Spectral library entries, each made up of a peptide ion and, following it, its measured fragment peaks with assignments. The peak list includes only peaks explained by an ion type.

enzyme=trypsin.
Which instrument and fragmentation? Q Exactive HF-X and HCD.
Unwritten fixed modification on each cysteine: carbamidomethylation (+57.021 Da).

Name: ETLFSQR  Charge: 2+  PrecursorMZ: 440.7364
101.073	18	Q immonium
102.057	12	a1
120.083	100	F immonium
158.096	7	y1-NH3
175.122	52	y1
203.104	8	a2
213.090	21	b2-H2O
231.099	8	b2
303.182	10	y2
326.176	7	b3-H2O
390.215	71	y3
537.286	71	y4
650.371	30	y5
Chance of being right: 99%

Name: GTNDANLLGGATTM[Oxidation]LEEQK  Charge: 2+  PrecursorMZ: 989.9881
129.104	7	y1-H2O
147.115	9	y1
159.079	10	b2
258.150	10	y2-NH3
275.175	12	y2
386.208	9	y3-H2O
388.152	9	b4
441.183	11	b5-H2O
442.166	9	b5-NH3
459.193	11	b5
533.266	16	y4
555.221	7	b6-H2O
556.205	25	b6-NH3
573.230	9	b6
669.295	32	b7-NH3
686.316	18	b7
782.381	16	b8-NH3
799.410	9	b8
894.417	8	y7
995.481	17	y8
1066.532	8	y9
1116.572	32	y11-CH4SO
1123.544	27	y10
1180.568	100	y11
1229.650	17	y12-CH4SO
1293.649	43	y12
1406.735	11	y13
1520.775	8	y14
Chance of being right: 99%